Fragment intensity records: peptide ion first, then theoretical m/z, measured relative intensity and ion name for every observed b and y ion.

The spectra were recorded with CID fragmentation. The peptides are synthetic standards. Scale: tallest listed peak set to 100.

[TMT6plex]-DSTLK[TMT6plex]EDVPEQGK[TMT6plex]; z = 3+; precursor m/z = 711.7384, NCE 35
345.1971 Th, 2 = b1
376.2757 Th, 1 = y1
394.2292 Th, 2 = y5^2+
433.2972 Th, 4 = y2
502.3130 Th, 3 = b5^2+
561.3558 Th, 5 = y3
566.8344 Th, 5 = b6^2+
624.3478 Th, 100 = b7^2+
673.8820 Th, 27 = b8^2+
690.3984 Th, 4 = y4
744.4271 Th, 2 = y9^2+
786.9297 Th, 4 = b10^2+
787.4511 Th, 27 = y5
851.4930 Th, 4 = y11^2+
879.4697 Th, 1 = b12^2+
886.5195 Th, 25 = y6
895.0090 Th, 6 = y12^2+
1001.5465 Th, 2 = y7
1130.5891 Th, 1 = y8
1247.6884 Th, 2 = b7
1346.7567 Th, 2 = b8

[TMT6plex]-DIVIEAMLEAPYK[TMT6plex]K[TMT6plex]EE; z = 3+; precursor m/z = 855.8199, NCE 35
277.1030 Th, 1 = y2
345.1971 Th, 18 = b1
458.2812 Th, 17 = b2
496.3130 Th, 4 = y4^2+
557.3496 Th, 38 = b3
577.8447 Th, 3 = y5^2+
626.3711 Th, 99 = y6^2+
634.3609 Th, 11 = y3
661.8896 Th, 100 = y7^2+
670.4337 Th, 29 = b4
726.4109 Th, 21 = y8^2+
782.9530 Th, 31 = y9^2+
799.4763 Th, 39 = b5
848.4732 Th, 6 = y10^2+
870.5134 Th, 49 = b6
883.9918 Th, 29 = y11^2+
948.5131 Th, 28 = y12^2+
966.5494 Th, 10 = b13^2+
991.6188 Th, 10 = y4
1001.5539 Th, 41 = b7
1005.0551 Th, 21 = y13^2+
1054.5894 Th, 32 = y14^2+
1111.1313 Th, 19 = y15^2+
1114.6379 Th, 20 = b8
1154.6821 Th, 6 = y5
1243.6805 Th, 32 = b9
1251.7349 Th, 68 = y6
1314.7177 Th, 12 = b10
1322.7720 Th, 21 = y7
1451.8146 Th, 11 = y8
1564.8987 Th, 4 = y9
1896.0189 Th, 1 = y12

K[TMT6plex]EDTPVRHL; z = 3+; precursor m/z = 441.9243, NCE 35
132.1019 Th, 1 = y1
244.1575 Th, 2 = b2^2+
269.1608 Th, 2 = y2
301.6710 Th, 5 = b3^2+
311.1952 Th, 45 = y5^2+
352.1948 Th, 24 = b4^2+
361.7190 Th, 100 = y6^2+
400.7212 Th, 2 = b5^2+
419.2325 Th, 16 = y7^2+
425.2619 Th, 31 = y3
487.3078 Th, 24 = b2
524.3303 Th, 8 = y4
528.3060 Th, 7 = b7^2+
596.8354 Th, 37 = b8^2+
602.3347 Th, 70 = b3
621.3831 Th, 41 = y5
703.3824 Th, 18 = b4
722.4308 Th, 4 = y6

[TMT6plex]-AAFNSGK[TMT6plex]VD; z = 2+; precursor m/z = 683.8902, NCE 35
301.2073 Th, 17 = b1
367.7159 Th, 2 = y5^2+
372.2444 Th, 16 = b2
498.2716 Th, 3 = y7^2+
519.3129 Th, 14 = b3
533.7902 Th, 2 = y8^2+
567.8372 Th, 100 = b7^2+
590.3711 Th, 9 = y3
617.3714 Th, 60 = b8^2+
633.3558 Th, 24 = b4
647.3926 Th, 14 = y4
720.3878 Th, 6 = b5
734.4246 Th, 13 = y5
777.4092 Th, 5 = b6
848.4675 Th, 20 = y6
995.5359 Th, 18 = y7
1066.5730 Th, 19 = y8

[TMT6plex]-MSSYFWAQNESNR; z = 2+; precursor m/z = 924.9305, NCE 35
361.2107 Th, 19 = b1
376.1939 Th, 21 = y3
448.2427 Th, 21 = b2
505.2365 Th, 10 = y4
535.2748 Th, 31 = b3
576.2651 Th, 2 = y9^2+
619.2794 Th, 17 = y5
698.3381 Th, 62 = b4
744.8287 Th, 2 = y12^2+
747.3380 Th, 24 = y6
818.3751 Th, 76 = y7
845.4065 Th, 100 = b5
1004.4544 Th, 79 = y8
1031.4858 Th, 67 = b6
1102.5229 Th, 48 = b7
1151.5228 Th, 64 = y9
1230.5815 Th, 31 = b8
1314.5862 Th, 36 = y10
1344.6244 Th, 12 = b9
1401.6182 Th, 31 = y11
1473.6670 Th, 29 = b10
1488.6503 Th, 67 = y12
1560.6991 Th, 7 = b11
1674.7419 Th, 19 = b12